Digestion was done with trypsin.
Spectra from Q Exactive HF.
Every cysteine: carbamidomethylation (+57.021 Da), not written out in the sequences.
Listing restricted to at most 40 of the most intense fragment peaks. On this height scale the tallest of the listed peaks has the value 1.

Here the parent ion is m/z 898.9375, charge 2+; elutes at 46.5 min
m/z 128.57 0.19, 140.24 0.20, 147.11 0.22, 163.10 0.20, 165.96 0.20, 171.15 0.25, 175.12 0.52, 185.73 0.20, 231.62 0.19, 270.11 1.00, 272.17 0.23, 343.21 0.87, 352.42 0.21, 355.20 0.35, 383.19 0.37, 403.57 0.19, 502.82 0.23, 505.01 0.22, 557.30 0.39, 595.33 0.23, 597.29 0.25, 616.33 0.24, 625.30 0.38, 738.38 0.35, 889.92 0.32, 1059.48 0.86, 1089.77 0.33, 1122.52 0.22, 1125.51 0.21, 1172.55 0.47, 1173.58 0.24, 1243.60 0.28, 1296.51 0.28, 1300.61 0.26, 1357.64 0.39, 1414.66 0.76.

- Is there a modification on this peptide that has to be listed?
  No.

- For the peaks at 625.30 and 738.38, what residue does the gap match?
  Gap of 113.08 observed, consistent with residue mass 113.08 for leucine or isoleucine (L/I).

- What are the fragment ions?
  175.12 → y1+ +R
272.17 → y2+ +P
343.21 → y3+ +A
557.30 → y5+ +VD
1059.48 → y9+
1243.60 → y11+ +AI
1300.61 → y12+ +G
1357.64 → y13+ +G
1414.66 → y14+ +G
270.11 → b3+ +PGD
383.19 → b4+ +L
625.30 → b8+
738.38 → b9+ +I
355.20 → a4+
889.92 → p-H2O++

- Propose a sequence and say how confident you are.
  PGDLGGGAICVQDVDAPR
Posterior probability: 99%
Also possible: none in contention

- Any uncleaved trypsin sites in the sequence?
  There are none.